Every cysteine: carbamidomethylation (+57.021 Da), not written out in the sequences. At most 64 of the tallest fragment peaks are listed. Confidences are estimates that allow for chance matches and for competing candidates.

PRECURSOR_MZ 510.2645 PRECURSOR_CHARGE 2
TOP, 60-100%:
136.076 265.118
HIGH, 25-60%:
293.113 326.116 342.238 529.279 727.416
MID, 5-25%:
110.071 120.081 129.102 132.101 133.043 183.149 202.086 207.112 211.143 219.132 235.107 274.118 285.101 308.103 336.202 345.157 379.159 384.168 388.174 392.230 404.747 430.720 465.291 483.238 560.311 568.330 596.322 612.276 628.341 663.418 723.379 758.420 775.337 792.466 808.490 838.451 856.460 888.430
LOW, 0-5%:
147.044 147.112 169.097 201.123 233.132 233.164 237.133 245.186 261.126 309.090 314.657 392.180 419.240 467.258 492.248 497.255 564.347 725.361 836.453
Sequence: YEVVHM(ox)LL
Confidence: 99%
Modifications: oxidation on M6
Elemental formula: C47H74N10O13S
Precursor error: -1.3 ppm
Intensity explained: 57%
Cleavages seen: 7 of 7
Order not shown by the fragments: none
Matched peaks: 132.10: y_1, 245.19: y_2, 529.28: y_4, 628.34: y_5, 727.42: y_6, 856.46: y_7, 293.11: b_2, 392.18: b_3, 314.66: b_5^2+, 775.34: b_6, 388.17: b_6^2+, 888.43: b_7, 564.35: y_5-64, 663.42: y_6-64, 792.47: y_7-64, 838.45: y_7-18, 265.12: a_2, 233.13: internal M(ox)L-28, 237.13: internal VH, 261.13: internal M(ox)L, 285.10: internal HM(ox), 336.20: internal VVH, 384.17: internal VHM(ox), 483.24: internal VVHM(ox), 497.26: internal VHM(ox)L, 110.07: imm(H), 136.08: imm(Y)

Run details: Sample conditions: run type: standard; material: synthetic tryptic peptide pool. How were the spectra acquired? On Orbitrap Fusion ETD, using HCD. Material: synthetic peptides.